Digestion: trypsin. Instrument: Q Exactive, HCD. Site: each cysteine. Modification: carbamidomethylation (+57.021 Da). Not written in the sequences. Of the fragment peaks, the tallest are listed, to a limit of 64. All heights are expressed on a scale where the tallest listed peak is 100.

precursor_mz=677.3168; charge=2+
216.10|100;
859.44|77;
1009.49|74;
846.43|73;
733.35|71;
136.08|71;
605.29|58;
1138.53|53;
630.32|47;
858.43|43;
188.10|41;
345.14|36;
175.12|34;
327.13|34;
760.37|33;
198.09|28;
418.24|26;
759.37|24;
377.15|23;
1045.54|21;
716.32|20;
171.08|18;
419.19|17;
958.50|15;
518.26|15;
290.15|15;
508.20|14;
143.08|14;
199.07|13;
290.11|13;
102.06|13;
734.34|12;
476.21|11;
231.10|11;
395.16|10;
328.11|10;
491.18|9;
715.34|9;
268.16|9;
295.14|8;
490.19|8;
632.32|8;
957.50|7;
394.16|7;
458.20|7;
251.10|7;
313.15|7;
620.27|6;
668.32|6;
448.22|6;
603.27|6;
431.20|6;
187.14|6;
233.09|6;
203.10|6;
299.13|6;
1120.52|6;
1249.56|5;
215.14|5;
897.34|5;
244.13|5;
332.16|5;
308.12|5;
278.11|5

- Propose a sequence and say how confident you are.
  NTEYLQSVEDR (0.99)

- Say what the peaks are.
  102.06 [immonium E], 136.08 [immonium Y], 175.12 [y1+], 188.10 [a2+], 198.09 [b2-H2O+], 199.07 [b2-NH3+], 203.10 [int. TE-CO], 216.10 [b2+], 231.10 [int. TE], 290.15 [y2+], 327.13 [b3-H2O+], 328.11 [b3-NH3+], 345.14 [b3+], 394.16 [int. TEY], 419.19 [y3+], 490.19 [b4-H2O+], 491.18 [b4-NH3+], 508.20 [b4+], 518.26 [y4+], 603.27 [b5-H2O+], 605.29 [y5+], 668.32 [prec-H2O++], 715.34 [y6-H2O+], 716.32 [y6-NH3+], 733.35 [y6+], 846.43 [y7+], 1009.49 [y8+], 1120.52 [y9-H2O+], 1138.53 [y9+]

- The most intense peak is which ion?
  The peak at m/z 216.10 comes from b2+, that is, the first 2 residues (NT), charge 1+.